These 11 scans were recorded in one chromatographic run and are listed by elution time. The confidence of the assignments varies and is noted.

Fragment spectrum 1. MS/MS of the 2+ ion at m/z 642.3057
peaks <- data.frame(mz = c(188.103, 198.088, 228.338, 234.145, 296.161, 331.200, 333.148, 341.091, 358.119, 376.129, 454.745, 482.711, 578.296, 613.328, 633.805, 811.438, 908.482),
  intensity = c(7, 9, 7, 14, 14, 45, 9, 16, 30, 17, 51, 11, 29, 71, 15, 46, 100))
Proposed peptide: QSC[+57.0215]PPTPGQPSK (very likely, 90%)
Peaks accounted for: 188.103 (a2), 198.088 (b2-H2O), 234.145 (y2), 296.161 (internal PPT), 331.200 (y3), 358.119 (b3-H2O), 376.129 (b3), 454.745 (y9^2+), 578.296 (internal PPTPGQ), 613.328 (y6), 633.805 (p-NH3^2+), 811.438 (y8), 908.482 (y9)

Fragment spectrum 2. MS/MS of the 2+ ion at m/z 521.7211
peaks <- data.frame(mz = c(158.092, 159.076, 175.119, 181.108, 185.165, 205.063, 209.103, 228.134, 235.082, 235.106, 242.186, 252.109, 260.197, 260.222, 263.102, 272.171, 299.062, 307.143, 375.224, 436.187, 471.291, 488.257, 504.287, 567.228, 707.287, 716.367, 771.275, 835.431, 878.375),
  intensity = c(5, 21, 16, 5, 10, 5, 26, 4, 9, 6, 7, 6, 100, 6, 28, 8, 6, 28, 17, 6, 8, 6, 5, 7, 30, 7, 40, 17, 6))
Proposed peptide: TGLGM[+15.9949]MEC[+57.0215]K (very likely, 90%); or TGLGMM[+15.9949]EC[+57.0215]K (long shot, 10%)
Positional isomers that this scan does not fully resolve.
Peaks accounted for, assuming the first: 159.076 (b2), 228.134 (internal GLG), 307.143 (y2), 436.187 (y3), 567.228 (y4), 707.287 (y6-CH4SO), 771.275 (y6)

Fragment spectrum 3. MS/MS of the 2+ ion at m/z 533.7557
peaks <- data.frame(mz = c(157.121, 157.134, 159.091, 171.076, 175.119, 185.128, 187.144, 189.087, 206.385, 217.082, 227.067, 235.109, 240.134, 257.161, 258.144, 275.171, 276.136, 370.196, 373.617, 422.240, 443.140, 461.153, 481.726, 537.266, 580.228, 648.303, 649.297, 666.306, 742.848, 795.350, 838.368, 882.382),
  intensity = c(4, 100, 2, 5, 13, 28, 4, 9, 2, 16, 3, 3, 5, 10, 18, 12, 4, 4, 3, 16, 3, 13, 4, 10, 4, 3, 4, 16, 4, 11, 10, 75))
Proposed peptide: ALSEEDFQK (near certain, 99%)
Peaks accounted for: 157.134 (a2), 185.128 (b2), 189.087 (internal SE-CO), 217.082 (internal SE), 257.161 (y2-H2O), 258.144 (y2-NH3), 275.171 (y2), 276.136 (internal FQ), 422.240 (y3), 461.153 (internal SEED), 537.266 (y4), 648.303 (y5-H2O), 666.306 (y5), 795.350 (y6), 882.382 (y7)

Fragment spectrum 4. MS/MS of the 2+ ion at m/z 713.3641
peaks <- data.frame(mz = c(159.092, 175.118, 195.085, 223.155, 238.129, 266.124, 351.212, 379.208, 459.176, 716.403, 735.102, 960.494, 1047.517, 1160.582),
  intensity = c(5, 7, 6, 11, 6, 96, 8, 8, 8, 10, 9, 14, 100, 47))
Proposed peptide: AGHISSVQEVWGR (very likely, 90%)
Peaks accounted for: 159.092 (imm(W)), 175.118 (y1), 195.085 (internal GH), 238.129 (a3), 266.124 (b3), 351.212 (a4), 379.208 (b4), 960.494 (y8), 1047.517 (y9)

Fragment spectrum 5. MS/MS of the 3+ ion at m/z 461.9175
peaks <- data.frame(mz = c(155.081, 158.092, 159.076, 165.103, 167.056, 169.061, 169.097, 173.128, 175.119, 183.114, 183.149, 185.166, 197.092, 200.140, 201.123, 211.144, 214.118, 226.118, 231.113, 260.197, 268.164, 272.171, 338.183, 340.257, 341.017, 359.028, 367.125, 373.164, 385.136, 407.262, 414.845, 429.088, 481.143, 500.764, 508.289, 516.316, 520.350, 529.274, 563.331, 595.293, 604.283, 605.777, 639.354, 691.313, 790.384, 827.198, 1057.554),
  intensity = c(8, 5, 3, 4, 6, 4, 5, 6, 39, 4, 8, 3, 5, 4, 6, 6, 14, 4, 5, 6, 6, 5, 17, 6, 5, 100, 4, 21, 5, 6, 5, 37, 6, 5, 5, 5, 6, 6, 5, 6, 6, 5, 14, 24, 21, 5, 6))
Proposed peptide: VNLGPLVSHEYR (near certain, 99%)
Peaks accounted for: 158.092 (y1-NH3), 175.119 (y1), 197.092 (b2-NH3), 214.118 (b2), 268.164 (internal LGP), 338.183 (y2), 500.764 (y8^2+), 529.274 (y9^2+), 604.283 (y4), 691.313 (y5), 790.384 (y6), 1057.554 (y9)

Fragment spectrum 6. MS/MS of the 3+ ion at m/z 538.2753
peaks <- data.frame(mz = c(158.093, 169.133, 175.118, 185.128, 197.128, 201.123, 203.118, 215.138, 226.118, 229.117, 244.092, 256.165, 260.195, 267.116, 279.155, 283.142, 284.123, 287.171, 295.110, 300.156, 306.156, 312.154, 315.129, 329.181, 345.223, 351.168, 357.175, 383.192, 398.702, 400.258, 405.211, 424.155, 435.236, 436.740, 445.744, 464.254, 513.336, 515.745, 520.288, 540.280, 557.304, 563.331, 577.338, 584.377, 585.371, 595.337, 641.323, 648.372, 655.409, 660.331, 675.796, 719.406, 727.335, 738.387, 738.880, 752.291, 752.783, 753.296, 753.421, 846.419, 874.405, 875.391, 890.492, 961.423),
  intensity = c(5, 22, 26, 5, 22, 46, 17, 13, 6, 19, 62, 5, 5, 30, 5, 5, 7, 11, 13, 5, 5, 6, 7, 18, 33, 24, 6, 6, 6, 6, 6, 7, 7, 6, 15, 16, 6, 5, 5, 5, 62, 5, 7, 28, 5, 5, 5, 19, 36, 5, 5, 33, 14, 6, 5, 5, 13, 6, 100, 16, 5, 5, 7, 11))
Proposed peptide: M[+15.9949]FEISVHPVPDAVR (near certain, 99%)
Peaks accounted for: 158.093 (y1-NH3), 175.118 (y1), 267.116 (a2), 279.155 (y5^2+), 284.123 (internal PDA), 295.110 (b2), 312.154 (internal VPD), 345.223 (y3), 383.192 (internal VPDA), 424.155 (b3), 436.740 (y8-H2O^2+), 445.744 (y8^2+), 540.280 (y5-NH3), 557.304 (y5), 595.337 (y11^2+), 753.421 (y7)
Likely also present: AGDIAALIGM[+15.9949]K/2 at m/z 538.29, with 244.092 (b3), 351.168 (y3), 357.175 (b4), 464.254 (y4), 577.338 (y5), 648.372 (y6), 719.406 (y7)

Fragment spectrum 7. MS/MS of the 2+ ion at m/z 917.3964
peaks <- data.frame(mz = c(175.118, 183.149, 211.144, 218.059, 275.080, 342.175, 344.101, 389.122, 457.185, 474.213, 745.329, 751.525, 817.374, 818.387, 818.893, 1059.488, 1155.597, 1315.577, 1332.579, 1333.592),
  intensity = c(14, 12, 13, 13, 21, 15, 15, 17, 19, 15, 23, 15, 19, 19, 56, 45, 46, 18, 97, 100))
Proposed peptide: C[+57.0215]GGNLGTDGSVAYMFER (very likely, 90%)
Peaks accounted for: 175.118 (y1), 218.059 (b2), 275.080 (b3), 342.175 (internal GGNL), 389.122 (b4), 745.329 (y5), 1059.488 (y9), 1332.579 (y12), 1333.592 (y12 isotope)

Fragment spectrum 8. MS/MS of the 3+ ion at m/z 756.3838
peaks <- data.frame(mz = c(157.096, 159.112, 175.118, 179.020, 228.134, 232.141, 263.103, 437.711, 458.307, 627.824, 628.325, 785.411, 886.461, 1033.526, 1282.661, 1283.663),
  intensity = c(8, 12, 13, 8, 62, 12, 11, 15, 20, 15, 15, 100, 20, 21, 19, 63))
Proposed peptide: QAQQHLGEITGAFTPDDLLGR (very likely, 90%)
Peaks accounted for: 175.118 (y1), 232.141 (y2), 437.711 (b8-H2O^2+), 458.307 (y4), 785.411 (y7), 886.461 (y8), 1033.526 (y9)

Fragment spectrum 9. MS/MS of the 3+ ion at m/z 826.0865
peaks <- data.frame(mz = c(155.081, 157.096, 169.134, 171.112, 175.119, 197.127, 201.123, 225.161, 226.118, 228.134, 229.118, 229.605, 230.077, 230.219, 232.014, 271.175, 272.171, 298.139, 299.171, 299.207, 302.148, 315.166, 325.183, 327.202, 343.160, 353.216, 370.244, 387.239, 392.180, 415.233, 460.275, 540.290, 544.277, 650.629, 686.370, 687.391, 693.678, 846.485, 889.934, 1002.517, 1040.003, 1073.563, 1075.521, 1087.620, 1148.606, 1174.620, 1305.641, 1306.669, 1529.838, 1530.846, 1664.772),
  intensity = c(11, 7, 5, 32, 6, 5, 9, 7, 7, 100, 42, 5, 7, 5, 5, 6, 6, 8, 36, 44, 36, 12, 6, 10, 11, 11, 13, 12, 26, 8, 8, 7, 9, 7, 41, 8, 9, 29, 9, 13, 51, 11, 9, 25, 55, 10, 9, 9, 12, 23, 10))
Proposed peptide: VAGVAPGFIETEMTAGMKPEALEK (very likely, 90%)
Peaks accounted for: 171.112 (b2), 226.118 (internal APG), 228.134 (b3), 298.139 (internal PEA), 299.171 (internal AGVA), 299.207 (a4), 302.148 (internal PGF), 325.183 (internal GVAP), 327.202 (b4), 415.233 (internal PGFI), 460.275 (y4), 544.277 (internal PGFIE), 686.370 (y6), 1002.517 (y9), 1040.003 (y19^2+), 1073.563 (y10), 1075.521 (y20^2+), 1174.620 (y11), 1305.641 (y12), 1664.772 (y15)

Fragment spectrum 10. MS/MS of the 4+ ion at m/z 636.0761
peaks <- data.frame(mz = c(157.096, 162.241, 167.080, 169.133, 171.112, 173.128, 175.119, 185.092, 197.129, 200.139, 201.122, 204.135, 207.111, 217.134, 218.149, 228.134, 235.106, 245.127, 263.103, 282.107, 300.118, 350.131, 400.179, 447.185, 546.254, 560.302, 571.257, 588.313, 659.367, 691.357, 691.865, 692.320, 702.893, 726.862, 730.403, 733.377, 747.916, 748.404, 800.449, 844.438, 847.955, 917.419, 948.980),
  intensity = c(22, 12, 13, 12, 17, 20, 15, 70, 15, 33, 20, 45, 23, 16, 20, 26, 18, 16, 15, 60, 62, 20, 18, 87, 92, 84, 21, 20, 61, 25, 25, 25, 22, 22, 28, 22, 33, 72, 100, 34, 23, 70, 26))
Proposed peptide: PSFDVVSELDKHELTNAVDNAIK (very likely, 85%); or anything else (long shot, 15%)
Peaks accounted for: 157.096 (a2), 167.080 (b2-H2O), 185.092 (b2), 350.131 (internal SFD), 400.179 (internal NAVD), 447.185 (b4), 546.254 (b5), 560.302 (y5), 659.367 (y6), 730.403 (y7), 844.438 (y8), 948.980 (y17^2+)

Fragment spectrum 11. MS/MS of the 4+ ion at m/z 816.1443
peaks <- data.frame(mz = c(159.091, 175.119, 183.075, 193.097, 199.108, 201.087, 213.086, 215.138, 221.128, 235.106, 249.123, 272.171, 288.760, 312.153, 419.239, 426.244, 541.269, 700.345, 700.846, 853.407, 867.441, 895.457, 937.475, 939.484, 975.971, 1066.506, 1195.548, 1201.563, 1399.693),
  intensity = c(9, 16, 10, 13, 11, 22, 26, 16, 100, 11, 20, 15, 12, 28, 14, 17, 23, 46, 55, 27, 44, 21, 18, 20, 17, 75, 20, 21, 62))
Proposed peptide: TFPDVLAEAQALGYAEADPTFDVEGIDAAHK (toss-up, 60%); or anything else (toss-up, 40%)
Peaks accounted for: 221.128 (a2), 249.123 (b2), 312.153 (internal PDV), 426.244 (y4), 541.269 (y5), 700.345 (y13^2+), 700.846 (y13^2+ isotope), 939.484 (y9), 1201.563 (y11), 1399.693 (y13)
Likely also present: ALHTSDEVLNDAIEANFWFPR/3 at m/z 815.73, with 175.119 (y1), 272.171 (y2), 419.239 (y3), 853.407 (b8), 1066.506 (y8), 1195.548 (b11)

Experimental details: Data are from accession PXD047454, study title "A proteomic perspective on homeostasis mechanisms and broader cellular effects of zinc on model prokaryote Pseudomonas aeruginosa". The sample derives from Pseudomonas aeruginosa PAO1. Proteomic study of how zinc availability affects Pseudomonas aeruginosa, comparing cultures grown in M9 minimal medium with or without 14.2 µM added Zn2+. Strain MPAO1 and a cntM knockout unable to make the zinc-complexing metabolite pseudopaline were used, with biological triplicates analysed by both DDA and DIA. Conditions of this sample: material: cells; medium: M9 minimal medium; time: 16 h (mid-log phase). Digestion protease: trypsin. Instrument used: Q Exactive.